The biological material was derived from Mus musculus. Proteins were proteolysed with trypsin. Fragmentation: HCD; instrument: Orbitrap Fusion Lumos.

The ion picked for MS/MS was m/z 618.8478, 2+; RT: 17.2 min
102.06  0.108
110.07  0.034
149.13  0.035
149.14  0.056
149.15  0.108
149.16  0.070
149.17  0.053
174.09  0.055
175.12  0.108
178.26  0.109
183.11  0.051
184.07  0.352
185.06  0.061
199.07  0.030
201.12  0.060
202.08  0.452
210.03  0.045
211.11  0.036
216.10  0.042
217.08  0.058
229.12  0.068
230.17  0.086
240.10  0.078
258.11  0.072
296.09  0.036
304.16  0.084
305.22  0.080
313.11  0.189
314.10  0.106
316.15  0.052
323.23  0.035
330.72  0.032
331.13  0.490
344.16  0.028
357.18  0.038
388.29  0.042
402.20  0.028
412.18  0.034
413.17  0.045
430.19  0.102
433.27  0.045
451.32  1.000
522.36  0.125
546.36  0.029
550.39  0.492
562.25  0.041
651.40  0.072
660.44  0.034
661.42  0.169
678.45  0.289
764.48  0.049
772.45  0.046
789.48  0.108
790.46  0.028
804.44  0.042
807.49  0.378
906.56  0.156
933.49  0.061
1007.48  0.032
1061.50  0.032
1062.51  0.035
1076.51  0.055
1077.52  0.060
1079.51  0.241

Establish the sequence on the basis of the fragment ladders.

From precursor m/z 618.8478 and charge 2+, the neutral mass comes to 1235.681 Da.

The y series goes from the C-terminus, and its starting value is water plus a proton (19.018):
y1 451.32: +432.30 = K(+304.21)
y2 550.39: +99.07 = V
y3 678.45: +128.06 = Q
y4 807.49: +129.04 = E
y5 906.56: +99.07 = V
Subtracting the last y ion from MH+: 330.13 = an unread stretch

Reading from the N-terminal end, the b series starts at a proton (1.007):
b2 202.08: +201.07 = perhaps N + S (order unknown)
b3 331.13: +129.05 = E
b4 430.19: +99.06 = V

Combined: (201.07 Da)EVEQVK[+304.2071]. These steps give only the mass of each gap.

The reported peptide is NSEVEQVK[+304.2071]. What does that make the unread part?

201.07: NS, 201.075 by calculation
Total: 1235.668 Da calculated, 1235.681 Da from the precursor.

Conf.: 0.90
What each peak is: 451.32: y1, 550.39: y2, 678.45: y3, 807.49: y4, 906.56: y5, 202.08: b2, 331.13: b3, 430.19: b4, 660.44: y3-18, 661.42: y3-17, 789.48: y4-18, 790.46: y4-17, 184.07: b2-18, 185.06: b2-17, 313.11: b3-18, 314.10: b3-17, 412.18: b4-18, 413.17: b4-17, 174.09: a2, 402.20: a4, 199.07: int(SE-18), 201.12: int(EV-28), 211.11: int(EV-18), 217.08: int(SE), 229.12: int(EV), 240.10: int(EQ-18), 258.11: int(EQ), 316.15: int(SEV), 357.18: int(VEQ), 102.06: E immonium, 305.22: intact tag